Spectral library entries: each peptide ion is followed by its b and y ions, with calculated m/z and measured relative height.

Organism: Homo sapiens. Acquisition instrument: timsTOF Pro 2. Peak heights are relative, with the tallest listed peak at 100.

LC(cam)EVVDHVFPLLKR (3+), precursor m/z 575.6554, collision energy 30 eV
274.122=18 [b2] | 403.165=40 [b3] | 427.197=22 [b7(2+)]
502.233=52 [b4] | 505.319=48 [y8(2+)] | 529.382=34 [y4]
562.832=22 [y9(2+)] | 612.367=18 [y10(2+)] | 626.435=100 [y5]
661.901=21 [y11(2+)] | 716.328=45 [b6] | 726.422=23 [y12(2+)]
773.503=54 [y6] | 806.437=49 [y13(2+)] | 872.572=8 [y7]
1009.631=39 [y8] | 1124.657=52 [y9] | 1223.726=20 [y10]

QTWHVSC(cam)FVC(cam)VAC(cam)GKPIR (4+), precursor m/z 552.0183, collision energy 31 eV
285.690=78 [y5(2+)] | 365.705=16 [y6(2+)] | 385.256=44 [y3]
401.224=27 [y7(2+)] | 513.351=49 [y4] | 530.773=100 [y9(2+)]
570.372=64 [y5] | 730.403=67 [y6] | 739.352=47 [b6]
801.440=84 [y7] | 900.508=26 [y8] | 1046.451=53 [b8]
1060.539=56 [y9]

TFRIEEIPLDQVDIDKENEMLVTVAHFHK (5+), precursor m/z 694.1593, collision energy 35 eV
249.123=68 [b2] | 284.172=14 [y2] | 388.701=69 [b6(2+)]
405.224=77 [b3] | 420.230=47 [y7(2+)] | 431.240=15 [y3]
445.243=36 [b7(2+)] | 469.764=47 [y8(2+)] | 518.309=86 [b4]
568.299=100 [y4] | 591.826=63 [y10(2+)] | 639.336=73 [y5]
647.351=73 [b5] | 713.369=81 [y12(2+)] | 721.388=32 [b12(2+)]
738.405=87 [y6] | 776.394=88 [b6] | 777.890=35 [y13(2+)]
778.901=27 [b13(2+)] | 839.452=37 [y7] | 889.478=83 [b7]
938.521=38 [y8] | 1013.507=36 [y17(2+)] | 1051.605=13 [y9]
1078.547=36 [b18(2+)] | 1099.615=83 [b9] | 1182.645=54 [y10]
1214.642=14 [b10] | 1241.126=37 [y21(2+)] | 1425.731=51 [y12]

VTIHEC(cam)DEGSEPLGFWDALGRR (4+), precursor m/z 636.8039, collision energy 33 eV
428.187=35 [b7(2+)] | 437.238=45 [y7(2+)] | 510.772=57 [y8(2+)]
539.283=100 [y9(2+)] | 572.363=32 [y5] | 580.309=18 [b5]
595.825=49 [y10(2+)] | 644.352=93 [y11(2+)] | 687.390=10 [y6]
708.873=47 [y12(2+)] | 740.340=11 [b6] | 780.900=46 [y14(2+)]
845.421=28 [y15(2+)] | 855.367=9 [b7] | 984.409=61 [b8]
1041.431=38 [b9] | 1077.559=37 [y9] | 1128.463=20 [b10]
1257.505=11 [b11]

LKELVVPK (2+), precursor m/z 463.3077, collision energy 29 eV
242.186=17 [b2] | 244.166=100 [y2] | 343.234=35 [y3]
371.229=54 [b3] | 442.302=20 [y4] | 484.313=27 [b4]
555.386=32 [y5] | 583.381=48 [b5] | 682.450=25 [b6]
684.429=23 [y6] | 812.524=25 [y7]